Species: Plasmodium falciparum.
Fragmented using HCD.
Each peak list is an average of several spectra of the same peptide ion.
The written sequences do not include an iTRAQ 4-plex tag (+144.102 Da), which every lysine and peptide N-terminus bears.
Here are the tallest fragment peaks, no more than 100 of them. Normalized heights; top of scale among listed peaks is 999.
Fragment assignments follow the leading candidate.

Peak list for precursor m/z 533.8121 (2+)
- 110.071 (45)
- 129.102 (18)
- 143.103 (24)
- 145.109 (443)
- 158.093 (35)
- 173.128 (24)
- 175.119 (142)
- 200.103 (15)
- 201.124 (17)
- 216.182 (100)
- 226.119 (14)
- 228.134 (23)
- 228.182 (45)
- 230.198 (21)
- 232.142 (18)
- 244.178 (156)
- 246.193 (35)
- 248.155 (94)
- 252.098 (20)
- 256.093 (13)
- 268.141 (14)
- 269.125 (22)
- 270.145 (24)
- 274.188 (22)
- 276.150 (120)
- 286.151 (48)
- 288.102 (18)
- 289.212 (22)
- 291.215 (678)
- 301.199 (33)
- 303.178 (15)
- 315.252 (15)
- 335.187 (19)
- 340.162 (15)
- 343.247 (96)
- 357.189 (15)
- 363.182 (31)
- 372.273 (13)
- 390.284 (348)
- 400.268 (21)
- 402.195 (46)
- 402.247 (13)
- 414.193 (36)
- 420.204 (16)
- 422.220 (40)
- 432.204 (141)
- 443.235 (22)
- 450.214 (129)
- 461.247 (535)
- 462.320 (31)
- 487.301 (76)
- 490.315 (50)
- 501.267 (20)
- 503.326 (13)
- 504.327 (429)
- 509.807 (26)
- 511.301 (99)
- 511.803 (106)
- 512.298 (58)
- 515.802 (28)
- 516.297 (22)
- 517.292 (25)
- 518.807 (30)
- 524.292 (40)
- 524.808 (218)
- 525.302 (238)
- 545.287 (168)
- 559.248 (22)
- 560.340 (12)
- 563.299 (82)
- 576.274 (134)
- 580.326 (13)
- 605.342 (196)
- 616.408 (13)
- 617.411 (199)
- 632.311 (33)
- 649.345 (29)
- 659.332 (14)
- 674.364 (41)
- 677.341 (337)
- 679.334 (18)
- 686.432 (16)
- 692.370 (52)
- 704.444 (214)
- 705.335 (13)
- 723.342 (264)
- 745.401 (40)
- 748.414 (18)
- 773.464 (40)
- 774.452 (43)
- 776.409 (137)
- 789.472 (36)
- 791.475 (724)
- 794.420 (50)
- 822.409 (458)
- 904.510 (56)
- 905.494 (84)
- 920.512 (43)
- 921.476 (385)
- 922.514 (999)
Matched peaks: y6 (791.475) | y1 (291.215) | tag ion (145.109) | y3 (504.327) | y2 (390.284) | b5 (677.341) | prec-NH3^2 (525.302) | prec-H2O^2 (524.808) | y5 (704.444) | y4 (617.411) | b4-H2O (545.287) | b3-H2O (432.204) | b6 (776.409) | b3 (450.214) | b1 (276.150) | a1 (248.155) | b4 (563.299) | y3-NH3 (487.301) | internal SSLN (402.195) | y6-NH3 (774.452) | a3 (422.220) | y6-H2O (773.464) | b2 (363.182) | a5 (649.345) | internal SL-CO (173.128) | internal LN (228.134) | y1-NH3 (274.188) | a2 (335.187) | a6 (748.414) | internal SL (201.124) | y5-H2O (686.432) | b5-H2O (659.332) | y2-H2O (372.273)
Sequence: MSSLNVK
P(correct): 99%
Modified residues: only the fixed ones
Chemical formula: C40[13C]6H83N11[15N]2O13S
Monoisotopic mass: 1065.6096 Da
Explained intensity: 50%
Order not fixed by the main ion series: none